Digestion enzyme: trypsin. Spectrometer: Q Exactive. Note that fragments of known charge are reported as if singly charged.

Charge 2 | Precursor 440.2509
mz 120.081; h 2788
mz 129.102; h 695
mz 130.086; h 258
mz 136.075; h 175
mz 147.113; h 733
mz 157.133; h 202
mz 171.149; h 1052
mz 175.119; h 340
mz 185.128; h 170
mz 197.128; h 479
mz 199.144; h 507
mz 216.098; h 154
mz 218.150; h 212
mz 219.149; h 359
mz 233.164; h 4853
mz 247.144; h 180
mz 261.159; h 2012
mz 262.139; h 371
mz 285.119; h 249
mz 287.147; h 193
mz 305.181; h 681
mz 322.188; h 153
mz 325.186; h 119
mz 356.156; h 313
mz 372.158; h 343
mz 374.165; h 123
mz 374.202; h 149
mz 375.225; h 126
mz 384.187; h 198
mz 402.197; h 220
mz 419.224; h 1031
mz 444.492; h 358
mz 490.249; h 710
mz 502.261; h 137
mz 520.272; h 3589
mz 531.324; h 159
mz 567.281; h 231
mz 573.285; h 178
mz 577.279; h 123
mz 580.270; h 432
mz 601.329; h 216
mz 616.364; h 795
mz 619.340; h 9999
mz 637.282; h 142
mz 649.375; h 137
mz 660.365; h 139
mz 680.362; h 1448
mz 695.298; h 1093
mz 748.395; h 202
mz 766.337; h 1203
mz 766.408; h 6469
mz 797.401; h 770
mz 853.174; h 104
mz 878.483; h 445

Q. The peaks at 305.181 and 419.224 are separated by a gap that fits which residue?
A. Observed difference: 114.043. Matching residue: asparagine (N). Residue mass: 114.043.

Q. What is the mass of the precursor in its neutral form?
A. 878.487 Da, where the mass equals 2 times (m/z − 1.00728).

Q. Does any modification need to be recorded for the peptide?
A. No, none to report.

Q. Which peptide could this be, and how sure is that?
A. {"IFVTNSAK": "99%"}

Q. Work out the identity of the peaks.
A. 147.113 y1; 218.150 y2; 305.181 y3; 419.224 y4; 520.272 y5; 619.340 y6; 766.408 y7; 261.159 b2; 129.102 y1-H2O; 130.086 y1-NH3; 402.197 y4-NH3; 502.261 y5-H2O; 601.329 y6-H2O; 748.395 y7-H2O; 233.164 a2; 216.098 TN internal; 219.149 FV-CO internal; 247.144 FV internal; 374.165 TNSA internal; 120.081 imm. F